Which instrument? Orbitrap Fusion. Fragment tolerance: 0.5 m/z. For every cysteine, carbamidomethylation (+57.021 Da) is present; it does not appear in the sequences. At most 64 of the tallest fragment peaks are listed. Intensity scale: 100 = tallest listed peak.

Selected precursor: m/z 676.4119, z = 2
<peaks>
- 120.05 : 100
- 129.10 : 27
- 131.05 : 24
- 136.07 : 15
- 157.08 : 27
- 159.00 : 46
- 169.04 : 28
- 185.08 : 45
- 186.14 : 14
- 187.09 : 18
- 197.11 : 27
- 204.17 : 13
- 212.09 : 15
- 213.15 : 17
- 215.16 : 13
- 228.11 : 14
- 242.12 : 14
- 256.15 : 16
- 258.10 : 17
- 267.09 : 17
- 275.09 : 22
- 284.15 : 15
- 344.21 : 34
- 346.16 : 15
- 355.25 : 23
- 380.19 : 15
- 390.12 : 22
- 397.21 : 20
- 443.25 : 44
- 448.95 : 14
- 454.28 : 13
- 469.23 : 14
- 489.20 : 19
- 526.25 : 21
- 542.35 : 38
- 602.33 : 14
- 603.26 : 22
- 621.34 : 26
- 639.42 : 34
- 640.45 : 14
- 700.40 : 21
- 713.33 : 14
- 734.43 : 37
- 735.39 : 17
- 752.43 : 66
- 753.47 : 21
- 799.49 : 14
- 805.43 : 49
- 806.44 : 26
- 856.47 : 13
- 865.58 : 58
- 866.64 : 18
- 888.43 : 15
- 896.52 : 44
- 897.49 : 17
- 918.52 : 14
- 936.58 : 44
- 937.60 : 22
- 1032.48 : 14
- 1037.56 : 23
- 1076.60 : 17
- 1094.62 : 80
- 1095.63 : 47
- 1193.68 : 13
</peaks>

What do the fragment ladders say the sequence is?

Since the precursor at m/z 676.4119 has charge 2+, its neutral mass is 1350.809 Da.

The y ladder begins at 19.018 (water plus a proton) and is read from the C-terminus:
y 185.08: +166.06 = a gap of unknown composition
y 284.15: +99.07 = V
y 397.21: +113.06 = L/I
y 526.25: +129.04 = E
y 639.42: +113.17 = L/I
y 752.43: +113.01 = L/I
y 865.58: +113.15 = L/I
y 936.58: +71.00 = A
y 1037.56: +100.98 = T
y 1094.62: +57.06 = G
y 1193.68: +99.06 = V
What is left from the last y ion to MH+: 158.14 = a gap that fits A + S, or G + T (order open)

b ladder from the N-terminus, baseline proton = 1.007:
b2 159.00: +157.99 = a gap that fits A + S, or G + T (order open)
b3 258.10: +99.10 = V
b 713.33: +455.23 = a gap of unknown composition

Partial sequence: <gap 157.99>VGTALLLELV<gap 166.06>. I and L are not distinguished.

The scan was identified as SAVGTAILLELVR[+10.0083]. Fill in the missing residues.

157.99: SA, 158.069 by calculation
166.06: R[+10.0083], 166.109 by calculation
Total: 1350.811 Da calculated, 1350.809 Da from the precursor.

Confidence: almost certain
Assignments:
131.05: a(2)
159.00: b(2)
185.08: y(1)
258.10: b(3)
267.09: y(2)-NH3
284.15: y(2)
380.19: y(3)-NH3
397.21: y(3)
469.23: b(6)-H2O
526.25: y(4)
621.34: y(5)-H2O
639.42: y(5)
640.45: y(5)+i
713.33: b(8)
752.43: y(6)
753.47: y(6)+i
865.58: y(7)
866.64: y(7)+i
918.52: y(8)-H2O
936.58: y(8)
937.60: y(8)+i
1037.56: y(9)
1076.60: y(10)-H2O
1094.62: y(10)
1095.63: y(10)+i
1193.68: y(11)